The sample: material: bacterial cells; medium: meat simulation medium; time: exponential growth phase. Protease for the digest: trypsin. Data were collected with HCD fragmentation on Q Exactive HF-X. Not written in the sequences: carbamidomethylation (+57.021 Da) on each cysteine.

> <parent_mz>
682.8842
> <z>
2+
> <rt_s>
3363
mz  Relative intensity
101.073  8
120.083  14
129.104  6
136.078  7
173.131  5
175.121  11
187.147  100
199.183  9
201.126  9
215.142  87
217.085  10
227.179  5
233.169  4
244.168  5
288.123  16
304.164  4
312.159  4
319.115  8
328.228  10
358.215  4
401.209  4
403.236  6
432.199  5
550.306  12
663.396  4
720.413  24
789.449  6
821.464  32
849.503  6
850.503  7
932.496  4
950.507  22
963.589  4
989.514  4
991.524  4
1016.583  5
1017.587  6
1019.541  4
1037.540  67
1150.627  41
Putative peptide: TLLSETGLFVER (confidence 99%)
PTMs: none
Calculated monoisotopic mass: 1363.7347 Da
Mass error: +14.0 ppm
Matched intensity: 84%
From protein: DNA primase (dnaG, A0A7Z8G463)
Location: 183-194
Observed mass: 1363.754 Da
Peak annotations:
m/z 187.147: a2+
m/z 215.142: b2+
m/z 1037.540: y9+
m/z 1150.627: y10+
m/z 821.464: y7+
m/z 720.413: y6+
m/z 950.507: y8+
m/z 288.123: int ETG
m/z 120.083: imm. F
m/z 550.306: y4+
m/z 175.121: y1+
m/z 217.085: int SE
m/z 328.228: b3+
m/z 199.183: int LL-CO
m/z 201.126: int LS
m/z 403.236: y3+
m/z 227.179: int LL
m/z 173.131: int LS-CO
m/z 304.164: y2+
m/z 932.496: y8-H2O+
m/z 401.209: int ETGL
m/z 663.396: y5+